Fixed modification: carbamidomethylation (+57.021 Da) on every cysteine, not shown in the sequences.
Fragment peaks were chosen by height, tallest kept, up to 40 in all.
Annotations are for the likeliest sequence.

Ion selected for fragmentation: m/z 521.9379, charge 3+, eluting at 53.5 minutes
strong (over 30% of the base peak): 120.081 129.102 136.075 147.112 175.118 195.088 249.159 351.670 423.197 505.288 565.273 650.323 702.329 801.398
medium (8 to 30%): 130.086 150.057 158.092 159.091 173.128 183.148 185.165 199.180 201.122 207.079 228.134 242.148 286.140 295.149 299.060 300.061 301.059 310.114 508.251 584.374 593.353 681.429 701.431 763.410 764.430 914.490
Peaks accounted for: 175.118 (y1 +R); 508.251 (y4 +MTT); 565.273 (y5 +G); 702.329 (y6 +H); 351.670 (y6++); 801.398 (y7 +V); 914.490 (y8 +L); 195.088 (b2 +HG); 310.114 (b3 +D); 423.197 (b4 +I); 650.323 (b6 +VQ); 763.410 (b7 +L); 158.092 (y1-NH3); 228.134 (internal VQ); 242.148 (internal QL); 286.140 (internal GDI)
Candidates: {"HGDIVQLVHGMTTR": "almost certain, 99%"}
Chemical formula: C66H110N22O20S
Explained intensity: 48%
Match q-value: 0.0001
Protein: Protein O-mannosyl-transferase 1 (Pomt1, Q8R2R1)
Position in protein: 397-410
Taxon: Mus musculus
Precursor neutral mass: 1562.792 Da

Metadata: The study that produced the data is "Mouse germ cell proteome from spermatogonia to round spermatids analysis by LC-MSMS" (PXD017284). Species: Mus musculus. Recorded for this sample: material: male germ cells; fraction: fraction 5. For digestion, trypsin was used. Instrument used: Q Exactive HF. Fragmentation used: HCD.